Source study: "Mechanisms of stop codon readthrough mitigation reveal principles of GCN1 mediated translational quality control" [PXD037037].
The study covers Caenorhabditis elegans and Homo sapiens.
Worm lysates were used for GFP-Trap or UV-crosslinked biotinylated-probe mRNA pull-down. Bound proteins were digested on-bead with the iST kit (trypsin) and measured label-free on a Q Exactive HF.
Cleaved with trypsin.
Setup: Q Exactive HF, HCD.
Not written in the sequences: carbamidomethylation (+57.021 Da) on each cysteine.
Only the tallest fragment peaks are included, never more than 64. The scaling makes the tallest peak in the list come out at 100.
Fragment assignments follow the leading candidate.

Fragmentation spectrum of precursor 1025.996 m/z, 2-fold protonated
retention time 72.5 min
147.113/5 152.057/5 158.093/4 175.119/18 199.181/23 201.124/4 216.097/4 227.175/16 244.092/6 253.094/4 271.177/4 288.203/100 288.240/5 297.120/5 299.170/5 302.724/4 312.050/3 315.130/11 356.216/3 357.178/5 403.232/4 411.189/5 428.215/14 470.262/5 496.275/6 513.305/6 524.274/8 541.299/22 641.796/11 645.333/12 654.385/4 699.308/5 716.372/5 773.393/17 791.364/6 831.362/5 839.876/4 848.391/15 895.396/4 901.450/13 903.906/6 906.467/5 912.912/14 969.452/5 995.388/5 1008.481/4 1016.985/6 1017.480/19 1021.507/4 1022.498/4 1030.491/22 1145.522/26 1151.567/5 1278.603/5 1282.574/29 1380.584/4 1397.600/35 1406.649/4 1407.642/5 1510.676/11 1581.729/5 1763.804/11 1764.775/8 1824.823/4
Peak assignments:
175.119,y1
288.203,y2
403.232,y3
645.333,y6
716.372,y7
773.393,y8
901.450,y9
1030.491,y10
1145.522,y11
1282.574,y12
641.796,y12++
1397.600,y13
699.308,y13++
1510.676,y14
1581.729,y15
791.364,y15++
848.391,y16++
1824.823,y17
912.912,y17++
969.452,y18++
227.175,b2
356.216,b3
470.262,b4
541.299,b5
654.385,b6
906.467,b8
1021.507,b9
1278.603,b11
1406.649,b13
1763.804,b17
158.093,y1-NH3
271.177,y2-NH3
1380.584,y13-NH3
839.876,y16-NH3++
903.906,y17-H2O++
524.274,b5-NH3
199.181,a2
513.305,a5
1016.985,precursor-H2O++
1017.480,precursor-NH3++
216.097,int EN-CO
244.092,int EN
253.094,int DH
297.120,int ENA-H2O
299.170,int NAI
315.130,int ENA
357.178,int IEN
428.215,int IENA
1407.642,b13 13C
Hits:
- LIENAIDHDEQGAGNADLR: 99%
PTMs: none; Protein: Syntaxin-1A homolog (unc-64, O16000); Organism: Caenorhabditis elegans; Residues whose order the peaks leave open: G14-A16